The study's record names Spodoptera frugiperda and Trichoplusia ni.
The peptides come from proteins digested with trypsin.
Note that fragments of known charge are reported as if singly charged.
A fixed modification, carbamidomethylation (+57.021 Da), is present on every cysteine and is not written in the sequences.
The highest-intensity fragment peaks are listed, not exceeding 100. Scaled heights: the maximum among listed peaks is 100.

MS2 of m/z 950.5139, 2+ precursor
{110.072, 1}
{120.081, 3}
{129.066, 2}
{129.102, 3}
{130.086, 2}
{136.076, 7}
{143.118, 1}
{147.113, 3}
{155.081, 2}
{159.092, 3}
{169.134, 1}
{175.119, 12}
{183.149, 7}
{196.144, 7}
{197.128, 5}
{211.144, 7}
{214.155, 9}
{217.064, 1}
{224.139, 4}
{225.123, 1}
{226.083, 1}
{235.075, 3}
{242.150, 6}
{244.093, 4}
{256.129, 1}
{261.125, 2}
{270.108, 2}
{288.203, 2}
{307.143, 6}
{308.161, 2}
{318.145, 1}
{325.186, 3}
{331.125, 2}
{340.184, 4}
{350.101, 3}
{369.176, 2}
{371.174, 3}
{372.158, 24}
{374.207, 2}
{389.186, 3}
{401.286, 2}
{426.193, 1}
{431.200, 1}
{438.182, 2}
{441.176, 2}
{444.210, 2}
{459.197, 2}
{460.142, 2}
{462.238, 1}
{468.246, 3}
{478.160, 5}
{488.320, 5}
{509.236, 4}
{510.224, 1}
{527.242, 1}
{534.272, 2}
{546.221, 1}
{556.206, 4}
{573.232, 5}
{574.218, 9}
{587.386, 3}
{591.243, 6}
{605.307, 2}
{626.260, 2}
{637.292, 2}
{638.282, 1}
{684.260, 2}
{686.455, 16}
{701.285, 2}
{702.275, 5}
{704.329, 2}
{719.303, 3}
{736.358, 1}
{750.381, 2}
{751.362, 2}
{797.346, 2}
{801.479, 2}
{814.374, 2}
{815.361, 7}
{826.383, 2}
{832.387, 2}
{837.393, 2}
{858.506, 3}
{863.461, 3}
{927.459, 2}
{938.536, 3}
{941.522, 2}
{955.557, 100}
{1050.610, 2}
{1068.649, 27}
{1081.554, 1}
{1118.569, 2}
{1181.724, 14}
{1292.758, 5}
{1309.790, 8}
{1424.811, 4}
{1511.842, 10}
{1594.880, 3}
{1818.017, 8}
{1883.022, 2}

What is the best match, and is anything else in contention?
QIM(ox)SDQLLPGDVVSLIR (confidence 99%)

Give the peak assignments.
175.12,y1
288.20,y2
401.29,y3
488.32,y4
587.39,y5
686.46,y6
801.48,y7
858.51,y8
955.56,y9
1068.65,y10
1181.72,y11
1309.79,y12
1424.81,y13
1511.84,y14
242.15,b2
389.19,b3
591.24,b5
719.30,b6
832.39,b7
938.54,y9-NH3
1292.76,y12-NH3
1594.88,y15-CH4SO
224.14,b2-H2O
225.12,b2-NH3
325.19,b3-CH4SO
371.17,b3-H2O
372.16,b3-NH3
527.24,b5-CH4SO
573.23,b5-H2O
574.22,b5-NH3
702.28,b6-NH3
814.37,b7-H2O
815.36,b7-NH3
927.46,b8-H2O
214.16,a2
155.08,int(PG)
183.15,int(LP-CO)
211.14,int(LP)
217.06,int(M(ox)S-H2O)
235.08,int(M(ox)S)
244.09,int(DQ)
261.13,int(IM(ox))
270.11,int(PGD)
331.13,int(SDQ)
350.10,int(M(ox)SD)
369.18,int(PGDV)
444.21,int(SDQL)
468.25,int(PGDVV)
478.16,int(M(ox)SDQ)

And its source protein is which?
Endoplasmic reticulum transmembrane helix translocase (LOC118273077, A0A9R0D9Y8, Spodoptera frugiperda), residues 271 to 287 (not unique: other genes encoding it, 2).